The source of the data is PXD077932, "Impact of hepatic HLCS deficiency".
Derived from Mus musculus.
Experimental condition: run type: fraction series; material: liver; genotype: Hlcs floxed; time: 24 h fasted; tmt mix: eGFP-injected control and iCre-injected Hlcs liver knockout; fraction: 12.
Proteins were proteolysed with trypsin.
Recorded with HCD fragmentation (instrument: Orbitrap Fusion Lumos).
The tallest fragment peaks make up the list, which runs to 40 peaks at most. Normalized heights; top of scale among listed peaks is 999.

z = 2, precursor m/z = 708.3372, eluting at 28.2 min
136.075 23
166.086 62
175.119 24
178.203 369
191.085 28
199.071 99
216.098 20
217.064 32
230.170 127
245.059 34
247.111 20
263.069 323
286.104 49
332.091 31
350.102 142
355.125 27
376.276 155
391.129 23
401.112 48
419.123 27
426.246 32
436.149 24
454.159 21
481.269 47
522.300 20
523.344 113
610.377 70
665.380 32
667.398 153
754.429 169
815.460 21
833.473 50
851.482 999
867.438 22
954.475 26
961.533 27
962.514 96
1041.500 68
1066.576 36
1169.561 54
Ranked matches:
- M[+15.9949]DSSQPSGSFK[+229.1629] (very strong)
Calculated monoisotopic mass: 1414.6601 Da | Mass error: -0.2 ppm | Explained intensity: 75% | Bond coverage: 8 of 10 | From protein: L-serine dehydratase/L-threonine deaminase (Sds, Q8VBT2) | Precursor neutral mass: 1414.660 Da | Stretches of unproven order: M1-D2, S4-Q5
Marked peaks: 851.482 = y6, 263.069 = b2, 754.429 = y5, 376.276 = y1, 667.398 = y4, 350.102 = b3, 230.170 = whole tag, 523.344 = y2, 199.071 = b2-CH4SO, 962.514 = y7-NH3, 610.377 = y3, 833.473 = y6-H2O, 286.104 = b3-CH4SO, 481.269 = y7-H2O^2+, 1066.576 = y8, 245.059 = b2-H2O, 426.246 = y6^2+, 332.091 = b3-H2O, 961.533 = y7-H2O, 419.123 = b4-H2O, 216.098 = SQ internal